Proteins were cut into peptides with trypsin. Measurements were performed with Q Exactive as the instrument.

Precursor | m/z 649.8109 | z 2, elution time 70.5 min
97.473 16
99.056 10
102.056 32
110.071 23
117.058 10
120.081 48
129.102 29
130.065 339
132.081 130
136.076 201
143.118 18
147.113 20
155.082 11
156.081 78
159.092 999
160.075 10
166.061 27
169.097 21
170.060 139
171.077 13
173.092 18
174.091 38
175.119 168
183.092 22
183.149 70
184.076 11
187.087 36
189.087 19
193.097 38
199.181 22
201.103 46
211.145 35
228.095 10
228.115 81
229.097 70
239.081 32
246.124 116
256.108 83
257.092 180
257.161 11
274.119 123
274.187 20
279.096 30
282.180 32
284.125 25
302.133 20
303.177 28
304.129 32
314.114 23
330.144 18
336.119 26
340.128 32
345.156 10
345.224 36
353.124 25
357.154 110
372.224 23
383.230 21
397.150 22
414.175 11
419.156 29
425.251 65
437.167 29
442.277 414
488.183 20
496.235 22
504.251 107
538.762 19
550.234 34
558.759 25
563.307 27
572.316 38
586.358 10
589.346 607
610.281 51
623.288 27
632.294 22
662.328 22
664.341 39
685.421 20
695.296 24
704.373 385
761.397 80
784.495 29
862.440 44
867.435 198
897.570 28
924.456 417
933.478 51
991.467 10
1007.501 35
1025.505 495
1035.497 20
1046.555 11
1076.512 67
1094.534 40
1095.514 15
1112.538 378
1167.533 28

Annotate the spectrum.
y1 175.119 | y2 274.187 | y3 345.224 | y4 442.277 | y5 589.346 | y6 704.373 | y7 867.435 | y8 924.456 | y9 1025.505 | y10 1112.538 | b2 274.119 | y2-NH3 257.161 | y4-NH3 425.251 | y5-NH3 572.316 | y9-H2O 1007.501 | y9-H2O++ 504.251 | y10-H2O 1094.534 | y10-NH3 1095.514 | b2-H2O 256.108 | b3-H2O 357.154 | b4-H2O 414.175 | a2 246.124 | int. PA 169.097 | int. ST-H2O 171.077 | int. ST 189.087 | int. YD 279.096 | int. GYD 336.119 | int. TGYD 437.167 | imm. F 120.081 | imm. Y 136.076 | imm. W 159.092

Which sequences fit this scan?
WSTGYDFPAVR
How sure: 0.99
Probable co-eluting peptide: ATEVIVVTIGPAK (2+, m/z 649.39): y1 147.113 | b2 173.092 | b3 302.133 | y4 372.224 | y6 586.358 | y7 685.421 | y8 784.495